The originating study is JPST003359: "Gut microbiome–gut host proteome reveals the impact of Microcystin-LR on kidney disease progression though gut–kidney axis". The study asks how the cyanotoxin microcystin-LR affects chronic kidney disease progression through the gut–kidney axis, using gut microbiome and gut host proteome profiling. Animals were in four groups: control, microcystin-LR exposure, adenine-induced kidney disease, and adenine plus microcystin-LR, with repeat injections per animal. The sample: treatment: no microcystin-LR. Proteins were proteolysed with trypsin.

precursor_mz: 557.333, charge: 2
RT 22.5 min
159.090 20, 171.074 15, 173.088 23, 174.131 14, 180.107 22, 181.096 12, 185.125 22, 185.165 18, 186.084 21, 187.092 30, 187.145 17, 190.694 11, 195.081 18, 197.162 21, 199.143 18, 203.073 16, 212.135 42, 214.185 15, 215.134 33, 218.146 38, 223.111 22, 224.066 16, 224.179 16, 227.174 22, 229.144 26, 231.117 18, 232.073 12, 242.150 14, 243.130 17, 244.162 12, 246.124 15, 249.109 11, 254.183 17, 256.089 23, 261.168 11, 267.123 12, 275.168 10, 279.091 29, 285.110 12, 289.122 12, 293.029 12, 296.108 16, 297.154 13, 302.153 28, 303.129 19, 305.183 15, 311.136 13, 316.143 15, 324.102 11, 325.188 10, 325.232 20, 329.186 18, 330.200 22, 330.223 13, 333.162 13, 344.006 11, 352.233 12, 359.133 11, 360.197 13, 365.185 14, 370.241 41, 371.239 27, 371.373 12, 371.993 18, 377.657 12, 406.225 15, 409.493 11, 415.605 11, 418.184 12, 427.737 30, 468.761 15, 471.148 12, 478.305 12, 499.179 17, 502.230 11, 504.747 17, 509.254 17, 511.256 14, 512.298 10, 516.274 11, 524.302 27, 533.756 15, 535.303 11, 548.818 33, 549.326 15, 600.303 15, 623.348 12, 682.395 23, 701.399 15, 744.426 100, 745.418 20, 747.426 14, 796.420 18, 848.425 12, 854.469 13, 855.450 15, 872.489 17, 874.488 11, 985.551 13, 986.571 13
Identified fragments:
y2 +AK: 218.146
y3 +S: 305.183
y4 +T: 406.225
y7 +PIQ: 744.426
y8 +Q: 872.489
y9 +L: 985.551
b3 +KLQ: 370.241
y5-H2O: 516.274
y8-H2O: 854.469
y8-NH3: 855.450
y8-H2O++: 427.737
b2-H2O: 224.179
b3-H2O: 352.233
a2: 214.185
p-NH3++: 548.818
Sequence: KLQPIQTSAK
Estimated confidence: 0.99
Modifications: none | Theoretical neutral mass: 1112.6554 Da | Share of listed intensity explained: 22% | Bonds covered: 6 of 9 | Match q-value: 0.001 | Precursor neutral mass: 1112.651 Da | Order taken from the database: P4-Q6, A9-K10